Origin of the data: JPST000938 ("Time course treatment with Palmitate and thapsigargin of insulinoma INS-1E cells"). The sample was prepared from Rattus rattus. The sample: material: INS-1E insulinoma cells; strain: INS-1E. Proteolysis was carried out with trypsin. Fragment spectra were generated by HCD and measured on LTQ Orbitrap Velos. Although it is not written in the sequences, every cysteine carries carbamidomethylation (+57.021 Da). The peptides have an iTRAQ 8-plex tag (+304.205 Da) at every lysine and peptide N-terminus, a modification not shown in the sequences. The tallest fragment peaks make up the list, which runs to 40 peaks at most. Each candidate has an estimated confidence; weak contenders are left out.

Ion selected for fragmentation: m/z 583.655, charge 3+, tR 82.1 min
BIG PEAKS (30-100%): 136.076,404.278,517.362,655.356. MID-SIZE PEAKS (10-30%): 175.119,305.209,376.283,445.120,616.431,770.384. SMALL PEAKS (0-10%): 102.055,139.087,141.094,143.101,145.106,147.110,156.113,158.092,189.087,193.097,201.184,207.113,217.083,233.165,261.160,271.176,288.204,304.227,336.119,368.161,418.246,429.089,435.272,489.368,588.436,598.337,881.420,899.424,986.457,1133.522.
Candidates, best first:
  VLVFSEDGYFLR, probability 99%
Elemental formula: C76[13C]7H125N18[15N]O22; Calculated monoisotopic mass: 1747.9452 Da; Backbone bonds with an ion: 11 of 11; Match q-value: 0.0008; Observed mass: 1747.943 Da
Fragment matches: b1 at 404.28, b2 at 517.36, y5 at 655.36, Y immonium at 136.08, y1 at 175.12, b3 at 616.43, y6 at 770.38, a1 at 376.28, tag ion at 305.21, y8 at 986.46, y3 at 435.27, a2 at 489.37, int. FL-CO at 233.17, y2-NH3 at 271.18, int. SE at 217.08, int. DGY at 336.12, int. SE-CO at 189.09, a3 at 588.44, y3-NH3 at 418.25, int. GYF at 368.16, y2 at 288.20, y1-NH3 at 158.09, y7 at 899.42, E immonium at 102.06, int. FL at 261.16, y4 at 598.34, y9 at 1133.52, y7-H2O at 881.42